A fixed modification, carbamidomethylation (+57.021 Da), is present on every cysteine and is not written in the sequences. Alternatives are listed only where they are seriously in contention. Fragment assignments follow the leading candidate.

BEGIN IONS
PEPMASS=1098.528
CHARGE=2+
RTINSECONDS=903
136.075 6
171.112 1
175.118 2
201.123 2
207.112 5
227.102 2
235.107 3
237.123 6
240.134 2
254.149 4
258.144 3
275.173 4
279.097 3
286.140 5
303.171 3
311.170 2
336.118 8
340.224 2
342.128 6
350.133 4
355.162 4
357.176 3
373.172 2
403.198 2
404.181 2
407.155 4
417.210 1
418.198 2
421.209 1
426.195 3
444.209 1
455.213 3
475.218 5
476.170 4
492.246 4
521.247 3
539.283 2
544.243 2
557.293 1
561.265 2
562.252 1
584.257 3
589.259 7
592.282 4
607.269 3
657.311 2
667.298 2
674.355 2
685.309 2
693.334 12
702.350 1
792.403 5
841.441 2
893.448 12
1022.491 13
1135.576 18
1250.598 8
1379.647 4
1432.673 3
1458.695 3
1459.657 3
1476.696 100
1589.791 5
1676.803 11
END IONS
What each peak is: 175.12 [y1 +R], 521.25 [y4 +SQM], 592.28 [y5 +A], 693.33 [y6 +T], 792.40 [y7 +V], 893.45 [y8 +T], 1022.49 [y9 +E], 1135.58 [y10 +I], 1250.60 [y11 +D], 1379.65 [y12 +E], 1476.70 [y13 +P], 1589.79 [y14 +L], 1676.80 [y15 +S], 235.11 [b2 +AY], 350.13 [b3 +D], 407.16 [b4 +G], 607.27 [b6 +LS], 1458.70 [y13-H2O], 1459.66 [y13-NH3], 589.26 [b6-H2O], 702.35 [b7-H2O], 207.11 [a2], 171.11 [int GL], 201.12 [int LS], 227.10 [int PE], 240.13 [int GLS-H2O], 258.14 [int GLS], 279.10 [int YD], 286.14 [int DGL], 336.12 [int YDG], 342.13 [int PED], 373.17 [int DGLS], 455.21 [int LPED], 584.26 [int PEDIE], 136.08 [imm. Y]
Candidate: AYDGLSLPEDIETVTASQMR
Certainty: firm, 99%
Molecular formula: C93H150N24O35S | Monoisotopic mass: 2195.0416 Da | Neutral mass: 2195.041 Da | Order not fixed by the main ion series: A1-Y2, S17-M19

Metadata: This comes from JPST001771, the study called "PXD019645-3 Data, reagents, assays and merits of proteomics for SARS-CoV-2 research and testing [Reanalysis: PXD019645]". The peptides come from proteins digested with trypsin. Source instrument: Orbitrap Fusion Lumos.